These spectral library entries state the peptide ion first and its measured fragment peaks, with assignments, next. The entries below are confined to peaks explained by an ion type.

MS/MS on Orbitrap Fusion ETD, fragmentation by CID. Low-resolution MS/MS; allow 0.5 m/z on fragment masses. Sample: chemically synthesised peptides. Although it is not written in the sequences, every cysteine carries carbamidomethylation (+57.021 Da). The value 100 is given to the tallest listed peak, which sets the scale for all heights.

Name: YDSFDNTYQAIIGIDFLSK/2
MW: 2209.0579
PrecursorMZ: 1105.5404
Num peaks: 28
494.34 10 y4
609.26 34 y5
610.27 13 y5 iso1
779.38 100 y7
780.41 39 y7 iso1
892.49 61 y8
893.45 35 y8 iso1
989.35 11 b8-NH3
1005.55 27 y9
1076.58 31 y10
1188.40 14 b10-NH3
1204.61 24 y11
1205.55 26 b10
1300.49 10 b11-H2O
1301.46 18 b11-NH3
1318.49 21 b11
1319.52 13 b11 iso1
1367.68 21 y12
1368.68 18 y12 iso1
1413.57 15 b12-H2O
1414.61 17 b12-NH3
1415.66 12 b12-NH3 iso1
1431.58 26 b12
1432.57 19 b12 iso1
1583.78 14 b14-H2O
1601.71 15 b14
1602.65 13 b14 iso1
1697.80 9 y15
Probability correct: 0.99